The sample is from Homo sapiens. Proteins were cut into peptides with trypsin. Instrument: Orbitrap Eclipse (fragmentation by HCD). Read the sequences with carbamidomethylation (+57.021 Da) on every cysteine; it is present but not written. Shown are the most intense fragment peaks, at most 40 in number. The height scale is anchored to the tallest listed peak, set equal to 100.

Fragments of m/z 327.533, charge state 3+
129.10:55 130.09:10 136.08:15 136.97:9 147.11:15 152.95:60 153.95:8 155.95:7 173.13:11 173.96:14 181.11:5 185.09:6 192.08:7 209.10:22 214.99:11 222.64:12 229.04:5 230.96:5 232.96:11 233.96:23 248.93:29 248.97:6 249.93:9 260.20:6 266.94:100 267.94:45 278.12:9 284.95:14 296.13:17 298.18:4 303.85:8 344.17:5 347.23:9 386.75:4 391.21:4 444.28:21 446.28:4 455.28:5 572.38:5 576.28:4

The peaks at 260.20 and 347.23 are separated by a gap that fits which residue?
The separation is 87.03, consistent with serine (S) at residue mass 87.03.

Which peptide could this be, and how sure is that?
AHSLKPSIK (confidence 0.99)

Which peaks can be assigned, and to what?
147.11 -> y1, 260.20 -> y2, 347.23 -> y3, 444.28 -> y4, 222.64 -> y4^2, 572.38 -> y5, 386.75 -> y7^2, 455.28 -> y8^2, 303.85 -> y8^3, 209.10 -> b2, 296.13 -> b3, 129.10 -> y1-H2O, 130.09 -> y1-NH3, 446.28 -> y8-H2O^2, 278.12 -> b3-H2O, 391.21 -> b4-H2O, 181.11 -> a2, 298.18 -> PSI internal